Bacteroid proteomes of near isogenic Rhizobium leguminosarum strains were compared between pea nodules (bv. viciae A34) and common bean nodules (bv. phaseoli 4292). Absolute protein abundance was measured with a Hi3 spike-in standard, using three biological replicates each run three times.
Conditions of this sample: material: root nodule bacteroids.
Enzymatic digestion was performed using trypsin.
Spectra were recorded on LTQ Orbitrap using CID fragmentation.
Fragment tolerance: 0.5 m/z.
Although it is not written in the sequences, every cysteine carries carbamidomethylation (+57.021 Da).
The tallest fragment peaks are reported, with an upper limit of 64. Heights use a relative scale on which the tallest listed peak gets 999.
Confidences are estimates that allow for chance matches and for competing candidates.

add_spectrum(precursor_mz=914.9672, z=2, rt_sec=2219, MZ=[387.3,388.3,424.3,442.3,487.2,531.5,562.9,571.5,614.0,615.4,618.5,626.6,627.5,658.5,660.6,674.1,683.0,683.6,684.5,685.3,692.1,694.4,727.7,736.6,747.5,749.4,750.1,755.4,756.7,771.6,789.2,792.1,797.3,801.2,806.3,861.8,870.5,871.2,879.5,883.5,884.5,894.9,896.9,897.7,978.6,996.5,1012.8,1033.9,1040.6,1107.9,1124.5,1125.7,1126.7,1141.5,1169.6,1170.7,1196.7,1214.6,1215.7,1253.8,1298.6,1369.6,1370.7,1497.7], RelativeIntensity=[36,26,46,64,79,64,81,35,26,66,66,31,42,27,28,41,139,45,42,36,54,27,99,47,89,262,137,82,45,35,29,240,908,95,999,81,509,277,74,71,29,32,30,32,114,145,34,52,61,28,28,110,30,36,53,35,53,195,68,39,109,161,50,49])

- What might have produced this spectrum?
    VEEEKPKAEEEAKIEA (99%)

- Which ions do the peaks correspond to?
  y4-H2O = 442.3, b4 = 487.2, b5 = 615.4, b6-H2O = 694.4, y13 2+ = 736.6, b13 2+ = 749.4, y7 = 789.2, y14-H2O 2+ = 792.1, y14 2+ = 801.2, b14 2+ = 806.3, b15 2+ = 870.5, a8 = 883.5, b9 = 1040.6, b10 = 1169.6, b10 13C = 1170.7, y11-H2O = 1196.7, y11 = 1214.6, y11 13C = 1215.7, b11 = 1298.6, b12 = 1369.6, b12 13C = 1370.7, b13 = 1497.7

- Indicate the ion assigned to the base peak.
  That peak, m/z 806.3, is b14 2+: the first 14 residues (VEEEKPKAEEEAKI), charge 2+.

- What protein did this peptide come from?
  EKN (PHAVU_002G204800g, V7CLG1, Phaseolus vulgaris), residues 93 to 108.